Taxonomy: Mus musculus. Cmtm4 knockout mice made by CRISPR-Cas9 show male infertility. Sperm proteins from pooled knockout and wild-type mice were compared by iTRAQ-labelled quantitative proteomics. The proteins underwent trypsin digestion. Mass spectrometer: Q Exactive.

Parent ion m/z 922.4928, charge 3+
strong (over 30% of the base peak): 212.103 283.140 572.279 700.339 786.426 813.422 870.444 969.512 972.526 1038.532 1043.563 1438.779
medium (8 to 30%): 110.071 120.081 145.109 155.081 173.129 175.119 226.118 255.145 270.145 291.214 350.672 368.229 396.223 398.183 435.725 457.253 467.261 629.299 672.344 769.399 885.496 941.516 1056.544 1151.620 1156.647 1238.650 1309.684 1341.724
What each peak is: 175.12 = y1; 786.43 = y6; 885.50 = y7; 972.53 = y8; 1043.56 = y9; 1156.65 = y10; 1341.72 = y13; 1438.78 = y14; 457.25 = b4; 572.28 = b5; 629.30 = b6; 700.34 = b7; 813.42 = b8; 870.44 = b9; 969.51 = b10; 1056.54 = b11; 672.34 = y5-17; 769.40 = y6-17; 1038.53 = b11-18; 1151.62 = b12-18; 1238.65 = b13-18; 1309.68 = b14-18; 941.52 = a10; 155.08 = internal PG; 212.10 = internal PN; 226.12 = internal APG; 283.14 = internal APGG; 396.22 = internal PGGAI; 398.18 = internal PNW; 467.26 = internal PGGAIA; 145.11 = cleaved tag
Peptide: (+144.10)-GPSADGALGVSISAPGGAIASVPNWTLR
Chance of being right: 99%
Competing matches: none
PTMs: an iTRAQ 4-plex tag on the N-terminus
Precursor mass error: -2.3 ppm
Intensity explained: 88%
Bonds covered: 16 of 27
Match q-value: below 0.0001
From protein: Tripeptidyl-peptidase 2 (Tpp2, Q64514)
Protein positions: 413-440
Residues whose order the peaks leave open: G1-A4, I12-A14, G16-A18, P23-L27